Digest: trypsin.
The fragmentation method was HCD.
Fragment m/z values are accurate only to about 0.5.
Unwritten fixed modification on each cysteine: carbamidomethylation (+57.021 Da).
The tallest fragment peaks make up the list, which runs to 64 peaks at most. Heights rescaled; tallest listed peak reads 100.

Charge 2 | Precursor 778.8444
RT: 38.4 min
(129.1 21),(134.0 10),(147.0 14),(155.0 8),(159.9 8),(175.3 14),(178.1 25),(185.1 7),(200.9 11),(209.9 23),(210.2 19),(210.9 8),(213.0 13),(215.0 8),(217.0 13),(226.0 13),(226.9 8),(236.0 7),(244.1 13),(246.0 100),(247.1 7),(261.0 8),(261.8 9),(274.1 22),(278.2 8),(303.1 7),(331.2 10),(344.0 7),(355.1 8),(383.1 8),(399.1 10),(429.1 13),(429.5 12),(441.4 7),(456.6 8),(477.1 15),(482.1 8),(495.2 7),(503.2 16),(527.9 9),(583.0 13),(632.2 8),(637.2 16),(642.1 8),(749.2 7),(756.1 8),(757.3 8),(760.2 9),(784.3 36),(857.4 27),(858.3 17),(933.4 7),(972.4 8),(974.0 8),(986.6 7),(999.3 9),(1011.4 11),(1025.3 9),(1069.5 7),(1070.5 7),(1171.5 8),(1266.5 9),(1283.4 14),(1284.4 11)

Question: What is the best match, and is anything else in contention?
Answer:
1. [+43.0058]-MVGSQNIFCSENK - 85%

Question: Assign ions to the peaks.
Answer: y1-H2O = 129.1 | a1 or y1 = 147.0 | y2-NH3 = 244.1 | a2 = 246.0 | y2 = 261.0 | b2 = 274.1 | a3 = 303.1 | b3 = 331.2 | y4 = 477.1 | a6 = 632.2 | y5 = 637.2 | y6 = 784.3 | y8 = 1011.4 | y11-NH3 = 1266.5

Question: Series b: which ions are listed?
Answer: b2 and b3.